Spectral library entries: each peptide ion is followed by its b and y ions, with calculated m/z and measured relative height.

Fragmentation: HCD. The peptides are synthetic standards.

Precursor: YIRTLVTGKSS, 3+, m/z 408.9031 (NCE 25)
- 106.050 40 y(1)
- 193.082 40 y(2)
- 240.127 200 y(5)++
- 267.655 50 b(4)++
- 277.155 40 b(2)
- 289.661 70 y(6)++
- 321.177 100 y(3)
- 324.197 150 b(5)++
- 373.732 30 b(6)++
- 378.198 340 y(4)
- 424.255 30 b(7)++
- 433.256 50 b(3)
- 474.777 300 y(9)++
- 479.246 1000 y(5)
- 531.319 250 y(10)++
- 534.303 160 b(4)
- 578.314 170 y(6)
- 647.388 810 b(5)
- 746.456 130 b(6)

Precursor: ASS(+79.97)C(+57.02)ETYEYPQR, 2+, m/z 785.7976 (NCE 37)
- 175.119 330 y(1)
- 303.178 70 y(2)
- 400.230 1000 y(3)
- 563.294 890 y(4)
- 692.336 560 y(5)
- 855.400 750 y(6)
- 956.447 970 y(7)
- 1085.490 540 y(8)
- 1245.521 190 y(9)

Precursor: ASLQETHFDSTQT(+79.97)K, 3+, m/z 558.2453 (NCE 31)
- 147.113 1000 y(1)
- 159.076 890 b(2)
- 522.213 160 y(8)++
- 572.737 220 y(9)++
- 637.258 350 y(10)++
- 701.288 420 y(11)++
- 757.830 620 y(12)++
- 759.292 230 y(6)
- 801.346 430 y(13)++
- 906.360 410 y(7)

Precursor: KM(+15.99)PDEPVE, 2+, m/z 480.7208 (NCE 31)
- 148.060 480 y(1)
- 247.129 70 y(2)
- 276.138 120 b(2)
- 344.182 80 y(3)
- 488.217 90 b(4)
- 617.260 1000 b(5)
- 813.381 100 b(7)

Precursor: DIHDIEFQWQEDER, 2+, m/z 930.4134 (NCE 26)
- 175.119 90 y(1)
- 304.162 350 y(2)
- 366.177 480 b(3)
- 419.188 70 y(3)
- 481.204 550 b(4)
- 548.231 90 y(4)
- 594.288 380 b(5)
- 676.290 170 y(5)
- 723.331 330 b(6)
- 816.358 1000 y(12)++
- 862.369 250 y(6)
- 870.399 130 b(7)
- 872.900 220 y(13)++
- 990.428 180 y(7)
- 998.458 190 b(8)
- 1137.496 330 y(8)
- 1184.537 40 b(9)
- 1266.539 430 y(9)
- 1379.623 200 y(10)
- 1494.650 210 y(11)
- 1556.665 40 b(12)

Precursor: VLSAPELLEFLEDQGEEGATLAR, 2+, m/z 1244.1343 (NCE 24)
- 175.119 260 y(1)
- 213.160 90 b(2)
- 246.156 240 y(2)
- 359.240 210 y(3)
- 460.288 150 y(4)
- 531.325 90 y(5)
- 588.346 170 y(6)
- 710.408 170 b(7)
- 717.389 200 y(7)
- 823.492 250 b(8)
- 846.432 100 y(8)
- 903.453 650 y(9)
- 952.535 290 b(9)
- 1031.512 280 y(10)
- 1059.023 1000 y(19)++
- 1094.542 310 y(20)++
- 1099.603 270 b(10)
- 1138.058 140 y(21)++
- 1146.539 990 y(11)
- 1212.688 250 b(11)
- 1275.581 900 y(12)
- 1388.665 590 y(13)
- 1535.734 600 y(14)
- 1664.776 360 y(15)
- 1777.860 230 y(16)

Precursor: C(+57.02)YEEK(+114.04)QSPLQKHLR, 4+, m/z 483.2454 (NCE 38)
- 175.119 600 y(1)
- 213.135 230 y(3)++
- 288.203 340 y(2)
- 297.856 90 y(7)+++
- 324.101 300 b(2)
- 397.753 210 y(6)++
- 425.262 1000 y(3)
- 446.280 800 y(7)++
- 453.144 370 b(3)
- 489.796 520 y(8)++
- 553.357 920 y(4)
- 582.186 200 b(4)
- 681.415 990 y(5)
- 794.500 550 y(6)
- 891.552 390 y(7)
- 978.584 150 y(8)
- 1106.643 90 y(9)